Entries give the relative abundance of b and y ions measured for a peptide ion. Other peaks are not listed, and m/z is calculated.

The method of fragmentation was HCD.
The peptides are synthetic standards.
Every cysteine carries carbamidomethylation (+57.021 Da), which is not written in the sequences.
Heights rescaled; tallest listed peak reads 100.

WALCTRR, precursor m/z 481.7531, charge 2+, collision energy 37
175.119 | 100 (y1)
258.124 | 55 (b2)
331.220 | 3 (y2)
353.195 | 31 (y5++)
371.208 | 8 (b3)
388.713 | 48 (y6++)
432.268 | 5 (y3)
705.382 | 23 (y5)
776.420 | 21 (y6)
788.387 | 14 (b6)

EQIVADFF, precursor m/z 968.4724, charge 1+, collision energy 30
166.086 | 4 (y1)
258.108 | 100 (b2)
313.155 | 12 (y2)
371.193 | 71 (b3)
470.261 | 10 (b4)
541.298 | 4 (b5)
656.325 | 4 (b6)

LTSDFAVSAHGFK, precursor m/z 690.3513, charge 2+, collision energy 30
147.113 | 12 (y1)
215.139 | 47 (b2)
294.181 | 4 (y2)
351.203 | 22 (y3)
417.198 | 18 (b4)
482.256 | 8 (y9++)
488.262 | 24 (y4)
539.769 | 4 (y10++)
559.299 | 37 (y5)
564.266 | 4 (b5)
583.285 | 31 (y11++)
617.299 | 10 (b12++)
633.809 | 29 (y12++)
635.304 | 4 (b6)
646.331 | 86 (y6)
745.399 | 71 (y7)
816.436 | 88 (y8)
963.505 | 51 (y9)
1078.532 | 31 (y10)
1165.564 | 100 (y11)
1233.590 | 2 (b12)
1266.611 | 14 (y12)

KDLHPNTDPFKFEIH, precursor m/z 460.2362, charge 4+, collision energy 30
156.077 | 75 (y1)
225.127 | 5 (y5+++)
244.129 | 2 (b2)
247.640 | 3 (b4++)
269.161 | 17 (y2)
273.140 | 3 (y4++)
337.187 | 5 (y5++)
353.188 | 2 (b6++)
357.213 | 3 (b3)
398.203 | 7 (y3)
403.711 | 3 (b7++)
410.721 | 3 (y6++)
448.891 | 30 (y11+++)
459.248 | 100 (y7++)
461.225 | 46 (b8++)
494.272 | 28 (b4)
494.577 | 2 (y12+++)
509.751 | 6 (b9++)
523.928 | 2 (b13+++)
532.272 | 2 (y13+++)
545.272 | 23 (y4)
567.285 | 3 (y9++)
570.614 | 10 (y14+++)
583.285 | 5 (b10++)
624.306 | 6 (y10++)
647.333 | 1 (b11++)
672.833 | 8 (y11++)
673.367 | 17 (y5)
820.435 | 5 (y6)
917.488 | 2 (y7)
921.442 | 3 (b8)

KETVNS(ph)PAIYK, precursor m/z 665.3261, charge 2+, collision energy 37
147.113 | 78 (y1)
258.145 | 20 (b2)
310.176 | 100 (y2)
423.260 | 24 (y3)
591.350 | 75 (y5)
907.392 | 12 (b8)

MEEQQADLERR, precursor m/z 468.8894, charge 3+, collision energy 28
166.114 | 2 (y2++)
175.119 | 8 (y1)
261.090 | 13 (b2)
287.177 | 11 (y4++)
331.220 | 5 (y2)
344.690 | 2 (y5++)
380.209 | 6 (y6++)
390.133 | 2 (b3)
444.238 | 11 (y7++)
508.268 | 22 (y8++)
572.789 | 90 (y9++)
637.310 | 100 (y10++)

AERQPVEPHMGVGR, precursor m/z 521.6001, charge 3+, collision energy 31
175.119 | 6 (y1)
201.087 | 4 (b2)
232.140 | 3 (y2)
243.127 | 4 (b4++)
291.653 | 13 (b5++)
328.668 | 32 (y6++)
331.209 | 1 (y3)
341.188 | 7 (b6++)
357.188 | 6 (b3)
377.195 | 100 (y7++)
388.230 | 42 (y4)
405.709 | 9 (b7++)
441.716 | 1 (y8++)
454.235 | 8 (b8++)
485.247 | 23 (b4)
519.271 | 85 (y5)
522.765 | 31 (b9++)
539.777 | 5 (y10++)
588.285 | 4 (b10++)
616.796 | 4 (b11++)
656.330 | 24 (y6)
666.330 | 3 (b12++)
681.368 | 26 (b6)
681.857 | 4 (y12++)
746.378 | 1 (y13++)
753.382 | 35 (y7)
810.410 | 92 (b7)
882.425 | 9 (y8)
907.463 | 6 (b8)
1078.546 | 1 (y10)

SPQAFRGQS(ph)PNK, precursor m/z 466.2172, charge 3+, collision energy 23
147.113 | 13 (y1)
185.092 | 36 (b2)
313.151 | 4 (b3)
358.208 | 24 (y3)
384.188 | 9 (b4)
433.698 | 7 (y7++)
507.232 | 27 (y8++)
525.207 | 9 (y4)
542.750 | 96 (y9++)
606.780 | 100 (y10++)
625.769 | 4 (b11++)
655.306 | 24 (y11++)
710.287 | 4 (y6)

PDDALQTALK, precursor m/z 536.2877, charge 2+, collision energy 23
213.087 | 50 (b2)
328.114 | 25 (b3)
399.151 | 25 (b4)
560.340 | 50 (y5)
673.424 | 50 (y6)
744.461 | 25 (y7)
859.488 | 100 (y8)
974.515 | 100 (y9)

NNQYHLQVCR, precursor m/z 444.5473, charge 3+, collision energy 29
175.119 | 21 (y1)
217.613 | 3 (y3++)
229.093 | 14 (b2)
335.150 | 65 (y2)
338.184 | 3 (y5++)
406.713 | 83 (y6++)
434.218 | 82 (y3)
488.245 | 62 (y7++)
552.274 | 9 (y8++)
562.277 | 85 (y4)
609.296 | 25 (y9++)
675.361 | 100 (y5)
812.420 | 47 (y6)
975.483 | 11 (y7)

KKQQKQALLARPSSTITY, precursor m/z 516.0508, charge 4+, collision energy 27
129.102 | 22 (b2++)
182.081 | 100 (y1)
283.129 | 50 (y2)
385.238 | 3 (b6++)
420.756 | 5 (b7++)
477.298 | 14 (b8++)
513.314 | 2 (b4)
522.314 | 3 (b14+++)
533.840 | 8 (b9++)
555.997 | 62 (b15+++)
569.359 | 3 (b10++)
593.691 | 20 (b16+++)
627.374 | 41 (b17+++)
641.409 | 2 (b5)
647.409 | 2 (b11++)
782.968 | 5 (b14++)
833.492 | 88 (b15++)
890.034 | 39 (b16++)

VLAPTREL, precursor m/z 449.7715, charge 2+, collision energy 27
213.160 | 67 (b2)
284.197 | 15 (b3)
308.177 | 35 (y5++)
343.695 | 20 (y6++)
518.293 | 5 (y4)
615.346 | 85 (y5)
686.383 | 100 (y6)
799.467 | 11 (y7)

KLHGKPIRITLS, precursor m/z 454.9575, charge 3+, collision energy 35
106.050 | 87 (y1)
110.071 | 61 (imm(H))
190.126 | 1 (b3++)
219.134 | 14 (y2)
242.186 | 12 (b2)
282.684 | 21 (b5++)
331.211 | 4 (b6++)
379.245 | 25 (b3)
387.753 | 2 (b7++)
400.255 | 18 (y7++)
436.267 | 26 (b4)
464.303 | 2 (y8++)
465.803 | 14 (b8++)
522.345 | 6 (b9++)
561.343 | 45 (y10++)
564.362 | 67 (b5)
572.869 | 69 (b10++)
589.367 | 17 (y5)
617.885 | 14 (y11++)
629.411 | 21 (b11++)
702.451 | 11 (y6)
799.504 | 100 (y7)
927.599 | 6 (y8)
984.620 | 20 (y9)